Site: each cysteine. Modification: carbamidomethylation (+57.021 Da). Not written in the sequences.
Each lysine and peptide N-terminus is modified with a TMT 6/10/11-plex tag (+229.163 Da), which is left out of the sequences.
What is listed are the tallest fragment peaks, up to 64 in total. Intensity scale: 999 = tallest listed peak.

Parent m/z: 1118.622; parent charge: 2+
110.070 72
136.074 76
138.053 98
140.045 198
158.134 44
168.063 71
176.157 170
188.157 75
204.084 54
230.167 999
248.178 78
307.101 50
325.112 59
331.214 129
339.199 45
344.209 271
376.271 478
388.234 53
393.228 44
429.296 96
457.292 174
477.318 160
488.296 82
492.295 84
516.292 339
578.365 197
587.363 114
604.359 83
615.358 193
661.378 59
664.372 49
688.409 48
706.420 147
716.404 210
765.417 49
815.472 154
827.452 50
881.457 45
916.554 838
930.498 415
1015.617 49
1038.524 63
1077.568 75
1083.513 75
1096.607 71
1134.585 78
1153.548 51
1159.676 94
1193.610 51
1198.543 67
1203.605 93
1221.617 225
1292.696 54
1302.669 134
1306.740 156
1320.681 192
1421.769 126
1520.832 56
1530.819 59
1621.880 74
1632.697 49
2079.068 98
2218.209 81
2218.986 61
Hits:
- TGQVTVDFGSVPIQTTK (confident)
Formula: C94[13C]8H168N22[15N]2O31
Calculated monoisotopic mass: 2235.2516 Da
Matched intensity: 69%
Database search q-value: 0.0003
Explained peaks:
- 376.271: y1
- 477.318: y2
- 578.365: y3
- 706.420: y4
- 916.554: y6
- 1015.617: y7
- 1159.676: y9
- 1306.740: y10
- 1421.769: y11
- 1520.832: y12
- 1621.880: y13
- 331.214: b1
- 388.234: b2
- 516.292: b3
- 615.358: b4
- 716.404: b5
- 815.472: b6
- 930.498: b7
- 1077.568: b8
- 1134.585: b9
- 1221.617: b10
- 1320.681: b11
- 1530.819: b13
- 688.409: y4-H2O
- 1203.605: b10-H2O
- 1302.669: b11-H2O
- 488.296: a3
- 587.363: a4
- 1292.696: a11
- 339.199: internal PIQ
- 230.167: whole tag

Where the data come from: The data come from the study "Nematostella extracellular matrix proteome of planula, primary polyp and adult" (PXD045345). Sample from Nematostella vectensis. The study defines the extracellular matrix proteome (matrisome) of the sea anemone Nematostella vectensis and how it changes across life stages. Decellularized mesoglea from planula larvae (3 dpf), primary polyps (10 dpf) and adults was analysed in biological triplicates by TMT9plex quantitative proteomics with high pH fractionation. Experimental condition: material: decellularized mesoglea (extracellular matrix). Digestion: trypsin. The spectra were recorded on Q Exactive.